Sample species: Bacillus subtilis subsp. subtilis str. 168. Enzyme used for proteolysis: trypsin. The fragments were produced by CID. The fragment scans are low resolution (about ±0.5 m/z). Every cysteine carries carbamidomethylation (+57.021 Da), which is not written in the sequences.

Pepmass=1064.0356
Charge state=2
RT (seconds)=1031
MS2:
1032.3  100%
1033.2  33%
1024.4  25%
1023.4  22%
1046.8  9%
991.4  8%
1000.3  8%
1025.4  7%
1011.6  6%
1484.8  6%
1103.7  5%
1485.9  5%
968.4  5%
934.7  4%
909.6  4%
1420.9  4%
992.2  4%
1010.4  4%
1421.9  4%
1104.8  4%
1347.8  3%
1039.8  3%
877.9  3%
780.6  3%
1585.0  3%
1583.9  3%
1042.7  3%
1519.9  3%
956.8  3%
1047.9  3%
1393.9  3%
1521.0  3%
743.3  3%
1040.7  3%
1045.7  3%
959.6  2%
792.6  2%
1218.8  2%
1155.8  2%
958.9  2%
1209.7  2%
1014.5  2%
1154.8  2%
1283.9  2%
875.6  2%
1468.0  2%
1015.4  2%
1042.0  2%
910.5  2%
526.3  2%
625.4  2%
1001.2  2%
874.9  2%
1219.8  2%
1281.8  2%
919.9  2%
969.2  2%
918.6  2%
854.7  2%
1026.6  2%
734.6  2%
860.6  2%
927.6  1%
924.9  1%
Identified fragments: y8 (918.6) | y10 (1103.7) | y11 (1218.8) | y12 (1347.8) | y13 (1484.8) | y14 (1583.9) | y14++ (792.6) | y17++ (956.8) | b7 (780.6) | b8 (909.6) | b9 (1024.4) | b11 (1209.7) | b13 (1393.9) | b18++ (991.4) | b6-H2O (625.4) | b8 isotope (910.5) | b9 isotope (1025.4) | y10 isotope (1104.8) | y11 isotope (1219.8) | y13 isotope (1485.9) | y14 isotope (1585.0)
First choice: TNQTVVHEDNAAIRGM(+15.99)INK
How sure: 0.99
Not ruled out: -
Modified residues: oxidation on M16 | Monoisotopic mass: 2126.0539 Da | Share of listed intensity explained: 26% | Protein: Large ribosomal subunit protein uL30 (rpmD, P19947) | Residues: 31-49 | Species: Bacillus subtilis | Residues whose order the peaks leave open: T1-N2, Q3-V5, N10-A11, A12-I13, R14-N18